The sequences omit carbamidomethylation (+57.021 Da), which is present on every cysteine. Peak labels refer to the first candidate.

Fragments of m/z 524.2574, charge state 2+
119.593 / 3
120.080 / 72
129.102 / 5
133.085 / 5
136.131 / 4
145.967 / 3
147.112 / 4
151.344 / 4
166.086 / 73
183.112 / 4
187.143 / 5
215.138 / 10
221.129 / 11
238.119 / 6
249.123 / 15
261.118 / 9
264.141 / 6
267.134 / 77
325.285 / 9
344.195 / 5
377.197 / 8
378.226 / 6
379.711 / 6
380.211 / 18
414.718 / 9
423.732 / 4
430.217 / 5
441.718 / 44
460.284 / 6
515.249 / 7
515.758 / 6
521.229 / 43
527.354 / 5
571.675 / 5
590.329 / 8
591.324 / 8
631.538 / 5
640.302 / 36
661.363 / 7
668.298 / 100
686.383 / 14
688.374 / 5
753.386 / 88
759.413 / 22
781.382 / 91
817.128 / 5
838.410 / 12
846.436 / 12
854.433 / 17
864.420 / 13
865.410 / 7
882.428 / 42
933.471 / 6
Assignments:
166.086 → y(1) +F
267.134 → y(2) +T
521.229 → b(4)
261.118 → b(4)(2+)
668.298 → b(5) +F
781.382 → b(6) +I
882.428 → b(7) +T
441.718 → b(7)(2+)
249.123 → y(2)-H2O
864.420 → b(7)-H2O
865.410 → b(7)-NH3
640.302 → a(5)
753.386 → a(6)
854.433 → a(7)
515.249 → parent-H2O(2+)
187.143 → internal-IT-CO
215.138 → internal-IT
120.080 → imm. F
Candidate: RGFCFITF, probability 0.95
Mods: only the fixed ones; Monoisotopic mass: 1046.5008 Da; Explained intensity: 75%; Cleavages seen: 4 of 7; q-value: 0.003; Precursor neutral mass: 1046.500 Da; Termini: one end was not made by the enzyme

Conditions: In terms of species, the sample is from Homo sapiens. Digestion enzyme: trypsin. The fragmentation method was HCD, and the measurements were made on LTQ Orbitrap.